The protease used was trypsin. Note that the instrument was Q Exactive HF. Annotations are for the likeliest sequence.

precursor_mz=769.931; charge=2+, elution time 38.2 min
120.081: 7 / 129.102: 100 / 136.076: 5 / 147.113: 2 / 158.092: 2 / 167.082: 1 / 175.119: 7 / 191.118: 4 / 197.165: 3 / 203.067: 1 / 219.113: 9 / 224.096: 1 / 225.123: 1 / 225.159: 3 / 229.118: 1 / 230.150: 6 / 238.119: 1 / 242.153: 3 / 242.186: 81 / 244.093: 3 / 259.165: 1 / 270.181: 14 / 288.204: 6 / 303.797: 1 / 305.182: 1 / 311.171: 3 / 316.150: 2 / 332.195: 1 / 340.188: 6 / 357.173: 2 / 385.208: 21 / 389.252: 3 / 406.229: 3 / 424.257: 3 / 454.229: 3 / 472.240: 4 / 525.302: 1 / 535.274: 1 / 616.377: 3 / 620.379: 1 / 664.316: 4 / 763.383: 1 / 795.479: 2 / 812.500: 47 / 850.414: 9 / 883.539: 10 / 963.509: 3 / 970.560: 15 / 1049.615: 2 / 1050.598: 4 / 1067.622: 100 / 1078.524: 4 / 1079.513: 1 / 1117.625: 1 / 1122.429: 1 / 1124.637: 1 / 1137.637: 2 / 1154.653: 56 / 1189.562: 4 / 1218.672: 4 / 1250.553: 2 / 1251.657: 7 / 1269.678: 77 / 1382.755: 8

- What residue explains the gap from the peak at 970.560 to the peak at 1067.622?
  The residue matching the gap of 97.062 is proline (P), residue mass 97.053.

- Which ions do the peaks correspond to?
    175.119 y1 +R
  288.204 y2 +I
  389.252 y3 +T
  616.377 y5 +NL
  812.500 y7 +PV
  883.539 y8 +A
  970.560 y9 +S
  1067.622 y10 +P
  1154.653 y11 +S
  1269.678 y12 +D
  1382.755 y13 +L
  270.181 b2 +(+57.02)-VL
  385.208 b3 +D
  472.240 b4 +S
  1251.657 b12
  158.092 y1-NH3
  795.479 y7-NH3
  1049.615 y10-H2O
  1050.598 y10-NH3
  1137.637 y11-NH3
  454.229 b4-H2O
  129.102 a1
  242.186 a2
  203.067 internal DS
  229.118 internal LD
  311.171 internal PVN
  316.150 internal LDS
  424.257 internal PVNL
  525.302 internal PVNLT

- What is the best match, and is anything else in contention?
  (+57.02)-VLDSPSAPVNLTIR
Confidence: 85%